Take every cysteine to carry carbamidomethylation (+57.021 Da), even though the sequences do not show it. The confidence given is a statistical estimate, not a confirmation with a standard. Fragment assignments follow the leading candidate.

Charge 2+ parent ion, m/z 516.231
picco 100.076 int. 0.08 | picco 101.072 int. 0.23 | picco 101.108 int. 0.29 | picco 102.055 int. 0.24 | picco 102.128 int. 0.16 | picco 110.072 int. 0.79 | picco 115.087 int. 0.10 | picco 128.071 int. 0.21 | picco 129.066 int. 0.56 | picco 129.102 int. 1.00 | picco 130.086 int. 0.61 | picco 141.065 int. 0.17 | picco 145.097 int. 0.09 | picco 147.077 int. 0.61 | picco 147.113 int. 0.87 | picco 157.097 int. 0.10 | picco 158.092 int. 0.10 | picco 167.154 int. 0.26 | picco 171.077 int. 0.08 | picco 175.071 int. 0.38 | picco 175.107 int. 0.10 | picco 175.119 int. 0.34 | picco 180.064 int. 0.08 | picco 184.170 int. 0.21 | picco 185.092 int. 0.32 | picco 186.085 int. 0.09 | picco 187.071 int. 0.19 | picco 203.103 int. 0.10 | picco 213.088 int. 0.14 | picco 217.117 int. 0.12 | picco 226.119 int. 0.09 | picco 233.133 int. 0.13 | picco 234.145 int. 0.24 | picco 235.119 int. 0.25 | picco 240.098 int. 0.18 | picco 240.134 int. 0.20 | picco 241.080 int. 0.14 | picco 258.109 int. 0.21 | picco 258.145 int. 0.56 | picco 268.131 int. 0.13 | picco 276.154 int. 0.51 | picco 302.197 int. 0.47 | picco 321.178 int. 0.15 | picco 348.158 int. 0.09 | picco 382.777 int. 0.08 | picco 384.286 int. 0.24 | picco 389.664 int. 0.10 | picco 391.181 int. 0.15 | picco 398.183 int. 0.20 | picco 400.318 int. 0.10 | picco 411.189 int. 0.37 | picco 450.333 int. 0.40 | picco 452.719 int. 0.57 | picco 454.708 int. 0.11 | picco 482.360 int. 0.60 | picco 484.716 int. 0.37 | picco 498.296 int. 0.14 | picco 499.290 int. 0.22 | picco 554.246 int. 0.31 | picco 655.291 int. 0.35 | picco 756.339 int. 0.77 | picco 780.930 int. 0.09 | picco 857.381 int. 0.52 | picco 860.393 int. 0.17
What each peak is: 129.10 [y1-H2O], 147.11 [y1], 756.34 [y6], 130.09 [y1-NH3], 147.08 [a2], 258.15 [y2-H2O], 857.38 [y7], 276.15 [y2], 175.07 [b2], 655.29 [y5], 554.25 [y4], 101.11 [imm K], 102.06 [imm E], 258.11 [b3-H2O], 391.18 [y3]
Best match: SSTTTYDEK, 99%
Mods: none; Elemental formula: C42H66N10O20; Calculated mass: 1030.4455 Da; Backbone bonds with an ion: 7 of 8; Observed mass: 1030.447 Da

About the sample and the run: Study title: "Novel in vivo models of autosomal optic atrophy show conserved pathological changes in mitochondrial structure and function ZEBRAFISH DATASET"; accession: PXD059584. The sample material stems from Danio rerio. Sample conditions: material: larval heads. The protease here was trypsin. Data were collected on Q Exactive. The software merged each recognised isotope cluster into one peak at charge 1.